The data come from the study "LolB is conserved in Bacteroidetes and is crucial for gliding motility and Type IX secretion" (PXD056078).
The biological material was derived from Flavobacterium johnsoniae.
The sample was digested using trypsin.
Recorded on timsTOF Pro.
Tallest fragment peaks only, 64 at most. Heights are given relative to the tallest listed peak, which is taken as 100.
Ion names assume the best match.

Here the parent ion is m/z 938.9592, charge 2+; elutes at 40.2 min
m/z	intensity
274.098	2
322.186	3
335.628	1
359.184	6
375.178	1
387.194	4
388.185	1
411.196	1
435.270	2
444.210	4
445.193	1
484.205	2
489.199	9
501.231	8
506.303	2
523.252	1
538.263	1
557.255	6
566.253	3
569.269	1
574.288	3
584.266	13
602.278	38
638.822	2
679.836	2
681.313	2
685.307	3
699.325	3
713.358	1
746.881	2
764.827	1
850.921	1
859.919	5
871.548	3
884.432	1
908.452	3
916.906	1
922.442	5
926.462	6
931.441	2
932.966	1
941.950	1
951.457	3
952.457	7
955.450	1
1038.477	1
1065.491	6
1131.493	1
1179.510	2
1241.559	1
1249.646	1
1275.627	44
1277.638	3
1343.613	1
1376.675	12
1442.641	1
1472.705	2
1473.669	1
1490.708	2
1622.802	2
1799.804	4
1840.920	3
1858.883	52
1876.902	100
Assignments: 274.10 b3 | 322.19 y2 | 387.19 b4 | 435.27 y3 | 444.21 int(DINT) | 484.21 b5-NH3 | 501.23 b5 | 506.30 y4 | 584.27 b6-H2O | 602.28 b6 | 679.84 y12-H2O++ | 681.31 b7-H2O | 699.33 b7 | 850.92 y15-H2O++ | 859.92 y15++ | 908.45 b9-H2O | 926.46 b9 | 951.46 y8 | 1065.49 y9 | 1275.63 y11 | 1376.68 y12 | 1442.64 b14 | 1472.71 y13-H2O | 1473.67 y13-NH3 | 1490.71 y13 | 1876.90 p
Best candidate: SADINTPLNDDNTALFR
Certainty: firm, 99%
Modifications: none | Calculated monoisotopic mass: 1875.8963 Da | Precursor mass error: +4.0 ppm | Backbone bonds with an ion: 11 of 16 | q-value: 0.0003 | Source protein: Iron complex outermembrane recepter protein (SAMN05444388_11291, A0A1M5TY00) | Protein positions: 268-284 | Species: Flavobacterium johnsoniae | Observed mass: 1875.904 Da